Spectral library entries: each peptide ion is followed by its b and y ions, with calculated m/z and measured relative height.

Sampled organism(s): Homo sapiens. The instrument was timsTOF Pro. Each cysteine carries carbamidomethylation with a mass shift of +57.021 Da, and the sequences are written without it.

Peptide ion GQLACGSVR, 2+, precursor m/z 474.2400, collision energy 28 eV
-----
    299.171, int 38 "b3"
    361.219, int 33 "y3"
    578.271, int 23 "y5"
    649.309, int 25 "y6"
    762.393, int 100 "y7"
-----

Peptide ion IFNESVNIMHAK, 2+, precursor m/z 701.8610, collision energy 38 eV
-----
    218.150, int 60 "y2"
    486.249, int 44 "y4"
    591.277, int 50 "b5"
    599.333, int 55 "y5"
    713.376, int 57 "y6"
    812.445, int 81 "y7"
    899.477, int 100 "y8"
    917.473, int 42 "b8"
    1028.519, int 32 "y9"
    1142.562, int 22 "y10"
    1289.631, int 7 "y11"
-----

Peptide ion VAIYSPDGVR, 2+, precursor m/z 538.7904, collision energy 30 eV
-----
    284.197, int 20 "b3"
    331.209, int 17 "y3"
    446.236, int 22 "y4"
    447.260, int 10 "b4"
    543.289, int 30 "y5"
    630.321, int 62 "y6"
    793.384, int 100 "y7"
    906.468, int 30 "y8"
    977.505, int 19 "y9"
-----

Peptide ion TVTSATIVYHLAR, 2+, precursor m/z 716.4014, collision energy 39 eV
-----
    302.171, int 32 "b3"
    359.240, int 29 "y3"
    389.203, int 22 "b4"
    460.240, int 13 "b5"
    496.299, int 44 "y4"
    561.288, int 21 "b6"
    659.362, int 48 "y5"
    674.372, int 16 "b7"
    758.431, int 100 "y6"
    773.440, int 23 "b8"
    871.515, int 28 "y7"
    972.562, int 45 "y8"
    1043.600, int 39 "y9"
    1130.632, int 30 "y10"
    1186.647, int 24 "b11"
    1231.679, int 26 "y11"
-----

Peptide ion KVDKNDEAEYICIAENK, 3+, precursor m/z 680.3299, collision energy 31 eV
-----
    261.156, int 74 "y2"
    343.198, int 46 "b3"
    390.198, int 41 "y3"
    415.206, int 95 "b7++"
    461.235, int 8 "y4"
    471.293, int 74 "b4"
    515.246, int 96 "b9++"
    574.320, int 22 "y5"
    596.778, int 98 "b10++"
    653.320, int 89 "b11++"
    700.362, int 68 "b6"
    734.350, int 54 "y6"
    825.396, int 91 "b14++"
    847.434, int 64 "y7"
    900.442, int 67 "b8"
    906.409, int 100 "y15++"
    1010.498, int 54 "y8"
    1029.485, int 86 "b9"
    1139.540, int 19 "y9"
    1192.548, int 66 "b10"
-----

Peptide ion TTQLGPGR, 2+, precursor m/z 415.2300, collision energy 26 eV
-----
    329.193, int 21 "y3"
    386.215, int 100 "y4"
    499.299, int 76 "y5"
    627.357, int 51 "y6"
    728.405, int 27 "y7"
-----

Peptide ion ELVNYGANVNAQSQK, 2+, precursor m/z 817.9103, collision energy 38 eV
-----
    243.134, int 62 "b2"
    490.262, int 47 "y4"
    561.299, int 51 "y5"
    619.309, int 28 "b5"
    675.342, int 44 "y6"
    676.330, int 72 "b6"
    747.367, int 68 "b7"
    774.410, int 77 "y7"
    888.453, int 85 "y8"
    959.490, int 43 "y9"
    960.479, int 45 "b9"
    1016.512, int 100 "y10"
    1179.575, int 45 "y11"
    1293.618, int 61 "y12"
-----